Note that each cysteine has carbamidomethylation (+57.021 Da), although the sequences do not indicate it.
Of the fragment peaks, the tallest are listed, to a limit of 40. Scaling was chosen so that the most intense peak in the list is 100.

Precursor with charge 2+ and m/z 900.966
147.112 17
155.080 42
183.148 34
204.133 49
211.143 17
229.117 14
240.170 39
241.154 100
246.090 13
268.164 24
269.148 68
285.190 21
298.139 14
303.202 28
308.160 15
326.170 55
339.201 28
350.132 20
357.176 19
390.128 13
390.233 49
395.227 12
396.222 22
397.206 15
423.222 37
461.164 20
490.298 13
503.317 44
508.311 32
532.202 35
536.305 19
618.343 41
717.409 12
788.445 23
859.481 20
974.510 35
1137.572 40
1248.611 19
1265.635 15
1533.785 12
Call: [+26.0157]-IEGPIQYDAAVDLSVGK
Posterior probability: 90%
Modifications: an acetaldehyde adduct on the N-terminus
Monoisotopic mass: 1799.9305 Da
Intensity explained: 86%
Bond coverage: 15 of 16
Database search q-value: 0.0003
Protein match: Phosphate acetyltransferase (Fjoh_3529, A5FE25)
Taxon: Flavobacterium johnsoniae
Measured neutral mass: 1799.917 Da
Fragment matches: {"a2": 241.154, "b2": 269.148, "b3": 326.170, "y4": 390.233, "y2": 204.133, "y5": 503.317, "int. GP": 155.080, "y6": 618.343, "y11": 1137.572, "b4": 423.222, "y10": 974.510, "int. PI-CO": 183.148, "a5": 508.311, "int. PIQ": 339.201, "y3": 303.202, "int. GPI": 268.164, "y8": 788.445, "int. GPIQ": 396.222, "y3-H2O": 285.190, "int. YDA": 350.132, "y9": 859.481, "b5": 536.305, "int. DAAV": 357.176, "y12-NH3": 1248.611, "y1": 147.112, "int. PI": 211.143, "y12": 1265.635, "int. EGPI": 397.206, "b3-H2O": 308.160, "int. DL": 229.117, "y7": 717.409, "a4": 395.227}

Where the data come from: The sample under study is from Flavobacterium johnsoniae UW101. Experimental condition: strain: UW101; material: soluble fraction; extract: SDS-PAGE gel bands, trypsin digest. The digest was prepared with trypsin. The spectra were recorded on Orbitrap Fusion Lumos.